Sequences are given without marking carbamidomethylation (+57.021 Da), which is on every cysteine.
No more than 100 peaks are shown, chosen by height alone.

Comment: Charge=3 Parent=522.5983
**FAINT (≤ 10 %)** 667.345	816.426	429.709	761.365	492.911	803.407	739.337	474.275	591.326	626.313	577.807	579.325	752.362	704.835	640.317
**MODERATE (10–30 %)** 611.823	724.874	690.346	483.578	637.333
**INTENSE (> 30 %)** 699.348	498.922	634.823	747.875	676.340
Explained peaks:
474.275  y4
637.333  y5
752.362  y6
577.807  y9++
634.823  y10++
699.348  y11++
747.875  y12++
498.922  y12+++
626.313  y10-NH3++
690.346  y11-H2O++
Match: APENFRVDYAIS(+27.99)R, 0.85
Modified residues: formylation on S12
Formula: C69H104N20O22
Theoretical neutral mass: 1564.7634 Da
Bond coverage: 7 of 12
Neutral mass: 1564.773 Da
Order not shown by the fragments: F5-V7, A10-R13

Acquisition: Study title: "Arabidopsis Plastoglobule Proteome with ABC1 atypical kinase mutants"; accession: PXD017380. The sample analysed here came from Arabidopsis thaliana. Sample details: strain: Col-0; time: 2.5 weeks growth; medium: soil, 16 hour photoperiod. Enzyme: trypsin. The mass spectrometer used for acquisition was Q Exactive.